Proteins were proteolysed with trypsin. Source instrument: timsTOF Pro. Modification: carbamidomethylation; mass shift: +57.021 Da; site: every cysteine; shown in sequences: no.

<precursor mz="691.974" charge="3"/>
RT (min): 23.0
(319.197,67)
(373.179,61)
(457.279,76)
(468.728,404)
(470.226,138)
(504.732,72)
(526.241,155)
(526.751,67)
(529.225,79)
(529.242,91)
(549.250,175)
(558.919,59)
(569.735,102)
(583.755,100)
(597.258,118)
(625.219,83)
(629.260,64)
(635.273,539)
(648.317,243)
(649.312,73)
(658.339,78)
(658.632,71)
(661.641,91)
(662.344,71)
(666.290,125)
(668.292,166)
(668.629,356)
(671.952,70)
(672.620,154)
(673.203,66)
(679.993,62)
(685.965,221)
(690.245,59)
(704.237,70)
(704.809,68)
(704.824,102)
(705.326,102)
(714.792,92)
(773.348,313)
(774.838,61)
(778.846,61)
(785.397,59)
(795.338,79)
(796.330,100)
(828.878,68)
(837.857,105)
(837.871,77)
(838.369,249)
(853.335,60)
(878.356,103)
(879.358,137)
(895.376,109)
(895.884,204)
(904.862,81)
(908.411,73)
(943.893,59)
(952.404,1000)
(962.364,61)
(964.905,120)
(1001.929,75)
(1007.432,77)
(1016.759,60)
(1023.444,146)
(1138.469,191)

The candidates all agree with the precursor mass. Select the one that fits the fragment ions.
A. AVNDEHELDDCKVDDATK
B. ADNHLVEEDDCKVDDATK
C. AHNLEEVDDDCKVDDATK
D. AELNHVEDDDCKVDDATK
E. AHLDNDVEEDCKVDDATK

Choice A, AVNDEHELDDCKVDDATK. Matching b and y ions: 20 for A, 12 for B, 12 for C, 12 for D and 12 for E.

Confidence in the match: 99%
Interpreted peaks:
y3: 319.197
y8 2+: 468.728
y9 2+: 526.241
b5: 529.225
y5: 549.250
b10 2+: 569.735
y10 2+: 583.755
y15 3+: 597.258
y16 3+: 635.273
y6: 648.317
b6: 666.290
y17 3+: 668.292
y17 3+ M+1: 668.629
precursor-H2O 3+: 685.965
y12 2+: 704.824
y12 2+ M+1: 705.326
y13 2+: 773.348
b7: 795.338
y14-H2O 2+: 828.878
y14 2+: 837.871
b15 2+: 878.356
y15 2+: 895.376
y15 2+ M+1: 895.884
b16-H2O 2+: 904.862
b8: 908.411
y16-NH3 2+: 943.893
y16 2+: 952.404
y17 2+: 1001.929
b9: 1023.444
b10: 1138.469